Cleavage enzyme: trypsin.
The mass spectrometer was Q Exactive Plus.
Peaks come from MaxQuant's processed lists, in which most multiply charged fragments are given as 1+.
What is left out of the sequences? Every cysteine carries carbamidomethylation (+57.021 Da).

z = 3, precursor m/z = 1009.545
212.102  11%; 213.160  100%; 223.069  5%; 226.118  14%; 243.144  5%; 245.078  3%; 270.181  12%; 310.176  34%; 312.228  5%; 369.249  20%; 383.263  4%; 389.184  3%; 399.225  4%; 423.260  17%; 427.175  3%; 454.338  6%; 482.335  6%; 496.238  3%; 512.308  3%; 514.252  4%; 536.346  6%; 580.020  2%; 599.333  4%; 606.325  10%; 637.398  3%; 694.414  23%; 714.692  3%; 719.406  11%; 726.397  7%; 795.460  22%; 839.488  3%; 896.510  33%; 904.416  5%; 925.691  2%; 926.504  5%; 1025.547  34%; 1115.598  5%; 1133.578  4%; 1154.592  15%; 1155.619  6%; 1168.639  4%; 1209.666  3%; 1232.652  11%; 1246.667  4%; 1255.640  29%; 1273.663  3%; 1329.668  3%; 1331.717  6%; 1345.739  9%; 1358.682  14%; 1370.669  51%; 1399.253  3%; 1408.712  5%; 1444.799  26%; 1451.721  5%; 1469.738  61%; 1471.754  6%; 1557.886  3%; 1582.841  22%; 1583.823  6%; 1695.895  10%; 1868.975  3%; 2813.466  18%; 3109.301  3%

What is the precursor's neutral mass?
That works out to 3025.613 Da: (m/z − 1.00728) × 3.

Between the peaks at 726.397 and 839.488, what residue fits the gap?
Between the peaks lies a gap of 113.091, matching leucine or isoleucine (L/I), for which the residue mass is 113.084.

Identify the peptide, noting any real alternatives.
VIVGLEDLSYNKIIVDTEETTGTLLYK [almost certain]

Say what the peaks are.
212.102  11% ?; 213.160  100% b2; 223.069  5% ?; 226.118  14% ?; 243.144  5% internal-NK; 245.078  3% internal-ED; 270.181  12% internal-IVG; 310.176  34% y2; 312.228  5% b3; 369.249  20% b4; 383.263  4% internal-IVGL; 389.184  3% ?; 399.225  4% internal-VGLE; 423.260  17% y3; 427.175  3% ?; 454.338  6% a5; 482.335  6% b5; 496.238  3% ?; 512.308  3% ?; 514.252  4% ?; 536.346  6% y4; 580.020  2% ?; 599.333  4% ?; 606.325  10% ?; 637.398  3% y5; 694.414  23% y6; 714.692  3% ?; 719.406  11% ?; 726.397  7% b7; 795.460  22% y7; 839.488  3% b8; 896.510  33% y8; 904.416  5% ?; 925.691  2% ?; 926.504  5% b9; 1025.547  34% y9; 1115.598  5% ?; 1133.578  4% ?; 1154.592  15% y10; 1155.619  6% ?; 1168.639  4% ?; 1209.666  3% ?; 1232.652  11% ?; 1246.667  4% ?; 1255.640  29% y11; 1273.663  3% ?; 1329.668  3% ?; 1331.717  6% b12; 1345.739  9% ?; 1358.682  14% ?; 1370.669  51% y12; 1399.253  3% ?; 1408.712  5% ?; 1444.799  26% b13; 1451.721  5% y13-H2O; 1469.738  61% y13; 1471.754  6% ?; 1557.886  3% b14; 1582.841  22% y14; 1583.823  6% ?; 1695.895  10% y15; 1868.975  3% ?; 2813.466  18% ?; 3109.301  3% ?

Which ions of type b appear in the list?
b2, b3, b4, b5, b7, b8, b9, b12, b13 and b14.